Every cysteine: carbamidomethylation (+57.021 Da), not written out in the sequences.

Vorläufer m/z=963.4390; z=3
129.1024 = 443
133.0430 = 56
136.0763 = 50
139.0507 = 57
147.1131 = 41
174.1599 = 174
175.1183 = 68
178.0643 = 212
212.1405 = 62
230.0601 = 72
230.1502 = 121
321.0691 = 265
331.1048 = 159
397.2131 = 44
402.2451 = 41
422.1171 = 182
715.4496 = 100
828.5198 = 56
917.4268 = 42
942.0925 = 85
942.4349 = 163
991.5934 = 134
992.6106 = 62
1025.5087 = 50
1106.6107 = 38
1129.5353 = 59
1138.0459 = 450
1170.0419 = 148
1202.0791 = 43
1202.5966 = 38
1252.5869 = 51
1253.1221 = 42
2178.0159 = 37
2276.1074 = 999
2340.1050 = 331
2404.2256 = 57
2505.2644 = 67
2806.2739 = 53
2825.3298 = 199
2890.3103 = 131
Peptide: CCTKPESERM(+15.99)PCTEDYLSLILNR
Conf.: probable, 90%
Chemical formula: C118H194N34O42S4
Explained intensity: 29%
Bonds covered: 9 of 22
Source protein: Albumin (ALB, P02769)
Location: 460-482
Protein's organism: Bos taurus
Labelled peaks: [(175.12, "y1"), (402.25, "y3"), (715.45, "y6"), (828.52, "y7"), (991.59, "y8"), (1106.61, "y9"), (1170.04, "y19++"), (321.07, "b2"), (422.12, "b3"), (1138.05, "y19-CH4SO++"), (133.04, "a1"), (136.08, "Imm-Y")]

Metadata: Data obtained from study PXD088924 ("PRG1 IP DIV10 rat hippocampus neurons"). The sample was sourced from Rattus norvegicus. Sample details: material: primary hippocampal neurons, immunoprecipitate; time: 10 days in vitro. The protease here was trypsin. Mass spectrometer: Q Exactive HF-X. Processing: isotope clusters collapsed and converted to charge 1; other peaks left as measured.